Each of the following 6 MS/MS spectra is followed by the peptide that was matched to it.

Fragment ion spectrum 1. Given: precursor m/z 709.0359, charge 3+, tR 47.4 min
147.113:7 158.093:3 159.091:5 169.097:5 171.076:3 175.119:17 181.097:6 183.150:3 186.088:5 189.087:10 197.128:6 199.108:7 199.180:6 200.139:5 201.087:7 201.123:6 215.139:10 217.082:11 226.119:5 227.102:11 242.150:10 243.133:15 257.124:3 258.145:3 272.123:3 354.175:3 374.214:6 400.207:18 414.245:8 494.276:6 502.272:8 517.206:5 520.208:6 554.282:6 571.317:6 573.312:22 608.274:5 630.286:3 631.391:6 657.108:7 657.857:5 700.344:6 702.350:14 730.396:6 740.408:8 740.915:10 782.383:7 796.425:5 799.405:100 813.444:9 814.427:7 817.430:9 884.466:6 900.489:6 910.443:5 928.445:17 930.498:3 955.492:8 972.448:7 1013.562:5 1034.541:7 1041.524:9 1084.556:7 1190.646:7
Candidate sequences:
#1 LELQSLEAAEIEPEAQAQR | fairly high
Mods: none
Formula: C90H149N25O34
Cleavages seen: 13 of 18
Fragment matches: y1-17 = 158.09; y1 = 175.12; internal EP-28 = 199.11; internal EA = 201.09; internal SL = 201.12; a2 = 215.14; internal EP = 227.10; internal LQ = 242.15; b2 = 243.13; internal EAA = 272.12; y3 = 374.21; y7^2+ = 400.21; y4 = 502.27; b5-17 = 554.28; b5 = 571.32; y5 = 573.31; y6 = 702.35; y7-17 = 782.38; y7 = 799.41; b7 = 813.44; b8 = 884.47; y8-18 = 910.44; y8 = 928.45; b9 = 955.49; y9 = 1041.52; b10 = 1084.56

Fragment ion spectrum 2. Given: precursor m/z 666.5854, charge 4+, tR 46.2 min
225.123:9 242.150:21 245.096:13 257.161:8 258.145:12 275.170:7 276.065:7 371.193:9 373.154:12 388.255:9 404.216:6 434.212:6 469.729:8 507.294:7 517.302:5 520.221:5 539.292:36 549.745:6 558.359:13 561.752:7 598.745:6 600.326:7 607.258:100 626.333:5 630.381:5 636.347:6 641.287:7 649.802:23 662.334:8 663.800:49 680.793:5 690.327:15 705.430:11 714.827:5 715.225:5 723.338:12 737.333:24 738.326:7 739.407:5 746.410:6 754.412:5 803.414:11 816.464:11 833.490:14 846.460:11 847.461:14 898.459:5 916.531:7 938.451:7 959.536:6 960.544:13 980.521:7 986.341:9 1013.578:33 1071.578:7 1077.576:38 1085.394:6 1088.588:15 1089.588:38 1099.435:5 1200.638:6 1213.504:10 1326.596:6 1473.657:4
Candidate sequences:
#1 KVEAAHC[+57.0215]AAC[+57.0215]DLFIPM[+15.9949]QFGIIQK | high
Mods: carbamidomethylation on C7, carbamidomethylation on C10 and oxidation on M16
Formula: C118H187N31O33S3
Cleavages seen: 14 of 22
Fragment matches: internal IQ = 242.15; internal PM[+15.9949] = 245.10; y2-18 = 257.16; y2-17 = 258.15; y2 = 275.17; internal C[+57.0215]D = 276.07; internal VEAA = 371.19; internal PM[+15.9949]Q = 373.15; y3 = 388.26; b8^2+ = 434.21; b9^2+ = 469.73; y9-64^2+ = 507.29; internal PM[+15.9949]QF = 520.22; y9^2+ = 539.29; b10^2+ = 549.75; y5 = 558.36; b11-17^2+ = 598.75; b11^2+ = 607.26; b6 = 636.35; precursor-17^4+ = 662.33; b12^2+ = 663.80; internal PM[+15.9949]QFGI = 690.33; y6 = 705.43; b13^2+ = 737.33; y7-17 = 816.46; y7 = 833.49; b9 = 938.45; y8 = 980.52; y9-64 = 1013.58; y9 = 1077.58; b11 = 1213.50; b12 = 1326.60; b13 = 1473.66

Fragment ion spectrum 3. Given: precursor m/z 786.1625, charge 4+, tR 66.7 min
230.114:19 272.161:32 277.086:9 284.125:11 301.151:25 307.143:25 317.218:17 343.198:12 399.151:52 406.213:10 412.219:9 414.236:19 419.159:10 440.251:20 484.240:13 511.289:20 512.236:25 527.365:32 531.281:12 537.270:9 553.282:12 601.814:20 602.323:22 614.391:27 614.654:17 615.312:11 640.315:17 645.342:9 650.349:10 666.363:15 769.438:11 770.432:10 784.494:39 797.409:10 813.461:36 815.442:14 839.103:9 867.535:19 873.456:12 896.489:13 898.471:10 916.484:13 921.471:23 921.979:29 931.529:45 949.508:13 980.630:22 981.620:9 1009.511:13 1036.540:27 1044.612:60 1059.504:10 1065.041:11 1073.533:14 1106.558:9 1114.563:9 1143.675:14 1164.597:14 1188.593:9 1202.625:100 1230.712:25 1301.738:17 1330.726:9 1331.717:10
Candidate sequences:
#1 TQAILLEM[+15.9949]VGDLPDADIKPPENVLFVC[+57.0215]K | fairly high
Mods: oxidation on M8 and carbamidomethylation on C27
Formula: C140H229N33O44S2
Cleavages seen: 13 of 27
Fragment matches: b2 = 230.11; b3-17 = 284.13; b3 = 301.15; y2 = 307.14; internal PDAD = 399.15; y3 = 406.21; b4 = 414.24; internal M[+15.9949]VGD = 419.16; internal PDADI = 512.24; internal PPENV = 537.27; y4 = 553.28; y10^2+ = 601.81; y16^3+ = 614.65; internal PPENVL = 650.35; y5 = 666.36; b7 = 769.44; y14^2+ = 815.44; b8-18 = 898.47; b8 = 916.48; y16^2+ = 921.47; y16^2+ 13C = 921.98; y10 = 1202.63; y11 = 1330.73

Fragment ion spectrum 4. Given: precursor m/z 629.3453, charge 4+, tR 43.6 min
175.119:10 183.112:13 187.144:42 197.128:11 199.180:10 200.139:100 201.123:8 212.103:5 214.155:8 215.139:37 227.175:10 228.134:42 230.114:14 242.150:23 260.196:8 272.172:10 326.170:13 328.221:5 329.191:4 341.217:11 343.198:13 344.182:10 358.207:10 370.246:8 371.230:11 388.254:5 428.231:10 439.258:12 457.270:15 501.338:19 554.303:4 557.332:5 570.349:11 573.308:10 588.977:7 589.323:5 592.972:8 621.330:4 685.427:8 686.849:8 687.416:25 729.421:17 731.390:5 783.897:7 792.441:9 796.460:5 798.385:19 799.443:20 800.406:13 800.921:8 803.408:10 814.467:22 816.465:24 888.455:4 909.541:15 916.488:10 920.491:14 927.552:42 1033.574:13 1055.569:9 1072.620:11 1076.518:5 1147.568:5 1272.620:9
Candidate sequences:
#1 TLLTEKKEGEENIGGVEWLQIK | fairly high
Mods: none
Formula: C112H184N28O37
Cleavages seen: 10 of 21
Fragment matches: a2 = 187.14; b2-18 = 197.13; b2 = 215.14; internal IGG = 228.13; y2 = 260.20; b7^3+ = 272.17; internal LTE-18 = 326.17; b3 = 328.22; internal LTE = 344.18; y3-18 = 370.25; y3-17 = 371.23; y3 = 388.25; internal WLQ = 428.23; y4 = 501.34; b12^2+ = 686.85; y5 = 687.42; b15^2+ = 800.41; y6 = 816.47

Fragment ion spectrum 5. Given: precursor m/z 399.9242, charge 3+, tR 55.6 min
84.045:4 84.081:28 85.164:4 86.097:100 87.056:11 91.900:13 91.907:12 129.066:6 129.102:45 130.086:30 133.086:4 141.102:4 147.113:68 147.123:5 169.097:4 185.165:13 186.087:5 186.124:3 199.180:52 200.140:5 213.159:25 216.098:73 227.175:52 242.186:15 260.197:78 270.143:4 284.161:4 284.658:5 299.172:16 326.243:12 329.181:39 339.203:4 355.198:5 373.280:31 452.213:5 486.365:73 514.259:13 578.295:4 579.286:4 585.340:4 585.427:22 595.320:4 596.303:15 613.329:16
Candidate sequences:
#1 TNLANVVLLLK | high
Mods: none
Formula: C55H100N14O15
Cleavages seen: 8 of 10
Fragment matches: imm K-17 = 84.08; imm L/I = 86.10; imm N = 87.06; y1-18 = 129.10; y1-17 = 130.09; y1 = 147.11; internal VL-28 = 185.17; internal AN = 186.09; internal LL-28 = 199.18; internal VL = 213.16; b2 = 216.10; internal LL = 227.18; y2-18 = 242.19; y2 = 260.20; internal NLA = 299.17; internal VLL = 326.24; b3 = 329.18; y3 = 373.28; y4 = 486.37; b5 = 514.26; y5 = 585.43; b6-18 = 595.32; b6-17 = 596.30; b6 = 613.33

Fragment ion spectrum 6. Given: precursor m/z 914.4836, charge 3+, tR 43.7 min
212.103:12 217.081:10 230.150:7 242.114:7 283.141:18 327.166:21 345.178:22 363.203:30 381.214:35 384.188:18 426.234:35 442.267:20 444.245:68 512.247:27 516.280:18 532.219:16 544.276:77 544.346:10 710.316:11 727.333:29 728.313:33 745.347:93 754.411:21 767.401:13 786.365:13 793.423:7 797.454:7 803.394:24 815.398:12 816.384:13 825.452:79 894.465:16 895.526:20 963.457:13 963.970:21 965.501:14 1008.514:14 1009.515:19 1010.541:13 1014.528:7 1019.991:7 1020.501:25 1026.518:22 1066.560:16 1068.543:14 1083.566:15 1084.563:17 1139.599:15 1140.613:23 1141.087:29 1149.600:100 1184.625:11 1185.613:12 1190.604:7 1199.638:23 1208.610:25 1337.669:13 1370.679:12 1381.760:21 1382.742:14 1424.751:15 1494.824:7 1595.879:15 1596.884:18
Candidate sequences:
#1 DTKVPNAC[+57.0215]LFTINKEDHTLGNIIK | fairly high
Mods: carbamidomethylation on C8
Formula: C120H197N33O38S
Cleavages seen: 10 of 23
Fragment matches: b2 = 217.08; internal PNA = 283.14; b3-18 = 327.17; b3 = 345.18; b4-18 = 426.23; b4 = 444.25; y5 = 544.35; y8 = 895.53; y17^2+ = 1008.51; y10 = 1139.60; y20-18^2+ = 1140.61; y20-17^2+ = 1141.09; y20^2+ = 1149.60; y21-17^2+ = 1190.60; y12 = 1381.76; y13 = 1494.82; y14 = 1595.88; y14 13C = 1596.88

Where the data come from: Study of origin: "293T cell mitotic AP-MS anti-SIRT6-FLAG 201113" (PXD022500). Source organism: Homo sapiens. Sample details: strain: HEK293T; material: cells; treatment: paclitaxel (mitotic arrest); time: mitosis; medium: DMEM with 10% fetal bovine serum; extract: anti-FLAG immunoprecipitation, in-gel digest. Peptides were produced with trypsin as the protease. Instrument and fragmentation method: Q Exactive HF, HCD.